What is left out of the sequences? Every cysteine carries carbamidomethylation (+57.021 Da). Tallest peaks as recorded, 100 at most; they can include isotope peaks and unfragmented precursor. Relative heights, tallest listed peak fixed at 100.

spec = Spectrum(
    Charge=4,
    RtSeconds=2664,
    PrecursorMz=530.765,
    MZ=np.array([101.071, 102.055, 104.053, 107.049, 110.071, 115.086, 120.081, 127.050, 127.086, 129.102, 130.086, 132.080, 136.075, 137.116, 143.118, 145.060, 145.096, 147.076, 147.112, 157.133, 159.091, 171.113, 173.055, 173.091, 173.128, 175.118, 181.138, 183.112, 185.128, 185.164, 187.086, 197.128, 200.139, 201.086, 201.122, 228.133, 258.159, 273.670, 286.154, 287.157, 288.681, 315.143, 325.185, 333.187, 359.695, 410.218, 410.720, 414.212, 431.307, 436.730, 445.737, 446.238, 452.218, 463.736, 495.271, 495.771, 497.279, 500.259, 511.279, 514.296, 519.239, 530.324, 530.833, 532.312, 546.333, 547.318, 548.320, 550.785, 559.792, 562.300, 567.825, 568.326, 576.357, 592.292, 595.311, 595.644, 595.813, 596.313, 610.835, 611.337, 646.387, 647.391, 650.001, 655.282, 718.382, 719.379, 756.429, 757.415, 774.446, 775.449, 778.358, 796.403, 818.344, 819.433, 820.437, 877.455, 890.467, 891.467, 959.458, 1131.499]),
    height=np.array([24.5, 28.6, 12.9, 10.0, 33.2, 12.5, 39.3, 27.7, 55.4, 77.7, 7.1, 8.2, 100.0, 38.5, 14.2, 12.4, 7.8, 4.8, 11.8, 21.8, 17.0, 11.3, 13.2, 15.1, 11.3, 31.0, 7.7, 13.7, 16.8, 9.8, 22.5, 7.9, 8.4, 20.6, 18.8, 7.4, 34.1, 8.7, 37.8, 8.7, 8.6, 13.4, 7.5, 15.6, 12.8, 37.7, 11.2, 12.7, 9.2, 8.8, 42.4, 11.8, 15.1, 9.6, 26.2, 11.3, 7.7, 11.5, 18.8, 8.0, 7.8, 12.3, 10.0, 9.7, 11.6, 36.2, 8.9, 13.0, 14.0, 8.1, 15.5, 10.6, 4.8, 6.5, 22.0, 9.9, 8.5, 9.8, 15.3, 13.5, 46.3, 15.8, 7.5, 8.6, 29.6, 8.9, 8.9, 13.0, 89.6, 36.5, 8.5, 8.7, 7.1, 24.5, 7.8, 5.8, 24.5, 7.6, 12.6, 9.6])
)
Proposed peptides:
- GDYYRYLAEVATGDDKKR (confidence 99%)
PTMs: none
Calculated mass: 2119.0334 Da
Backbone bonds with an ion: 12 of 17
Organism: Homo sapiens
Peak labels:
mz,ion
175.118,y1
431.307,y3
546.333,y4
273.670,y4^2
718.382,y6
359.695,y6^2
819.433,y7
410.218,y7^2
890.467,y8
445.737,y8^2
495.271,y9^2
559.792,y10^2
595.311,y11^2
650.001,y16^3
173.055,b2
655.282,b5
818.344,b6
1131.499,b9
436.730,y8-H2O^2
550.785,y10-H2O^2
145.060,a2
596.313,YRYL internal
102.055,E immonium
136.075,Y immonium
410.720,y7^2+i
446.238,y8^2+i
495.771,y9^2+i
595.813,y11^2+i
719.379,y6+i
820.437,y7+i
891.467,y8+i

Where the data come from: Sample from Homo sapiens. Enzyme: trypsin. Fragmentation was done with HCD.